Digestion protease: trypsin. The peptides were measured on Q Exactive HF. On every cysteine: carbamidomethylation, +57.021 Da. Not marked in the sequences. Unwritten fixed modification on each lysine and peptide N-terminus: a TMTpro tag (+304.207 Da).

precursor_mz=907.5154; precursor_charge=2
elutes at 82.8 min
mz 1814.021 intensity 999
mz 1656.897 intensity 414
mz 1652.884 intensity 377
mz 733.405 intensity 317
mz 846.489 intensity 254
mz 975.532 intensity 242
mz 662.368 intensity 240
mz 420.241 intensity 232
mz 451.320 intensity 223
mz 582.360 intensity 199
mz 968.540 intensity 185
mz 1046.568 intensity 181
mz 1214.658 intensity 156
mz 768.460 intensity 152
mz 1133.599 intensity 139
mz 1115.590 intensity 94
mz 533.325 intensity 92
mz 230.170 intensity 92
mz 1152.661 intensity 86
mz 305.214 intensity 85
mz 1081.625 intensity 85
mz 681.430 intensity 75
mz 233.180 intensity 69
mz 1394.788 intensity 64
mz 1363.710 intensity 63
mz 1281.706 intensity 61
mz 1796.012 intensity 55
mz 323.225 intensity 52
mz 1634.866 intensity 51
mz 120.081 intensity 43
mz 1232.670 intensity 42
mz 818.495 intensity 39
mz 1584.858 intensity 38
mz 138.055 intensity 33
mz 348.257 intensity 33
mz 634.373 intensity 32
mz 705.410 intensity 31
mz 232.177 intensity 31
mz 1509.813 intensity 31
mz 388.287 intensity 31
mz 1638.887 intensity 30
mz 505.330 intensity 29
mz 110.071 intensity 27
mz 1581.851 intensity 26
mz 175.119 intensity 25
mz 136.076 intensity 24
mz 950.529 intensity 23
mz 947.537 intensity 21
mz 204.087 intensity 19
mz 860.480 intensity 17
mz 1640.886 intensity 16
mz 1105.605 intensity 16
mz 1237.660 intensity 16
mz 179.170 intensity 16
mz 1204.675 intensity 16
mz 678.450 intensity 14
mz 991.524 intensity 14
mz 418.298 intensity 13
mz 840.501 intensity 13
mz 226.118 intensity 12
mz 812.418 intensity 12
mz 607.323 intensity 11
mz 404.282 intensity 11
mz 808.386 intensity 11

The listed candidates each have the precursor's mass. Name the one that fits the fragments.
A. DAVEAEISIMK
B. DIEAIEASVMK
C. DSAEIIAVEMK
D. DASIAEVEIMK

It is B, DIEAIEASVMK. A count of matched b and y ions gives 7 for A, 19 for B, 6 for C and 7 for D.

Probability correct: 99%
Fragment annotation: 305.214: whole tag, 420.241: b1, 451.320: y1, 505.330: a2, 533.325: b2, 582.360: y2, 634.373: a3, 662.368: b3, 681.430: y3, 705.410: a4, 733.405: b4, 768.460: y4, 818.495: a5, 846.489: b5, 947.537: a6, 950.529: y6-H2O, 968.540: y6, 975.532: b6, 1046.568: b7, 1081.625: y7, 1105.605: a8, 1115.590: b8-H2O, 1133.599: b8, 1152.661: y8, 1204.675: a9, 1214.658: b9-H2O, 1232.670: b9, 1281.706: y9, 1363.710: b10, 1394.788: y10, 1814.021: prec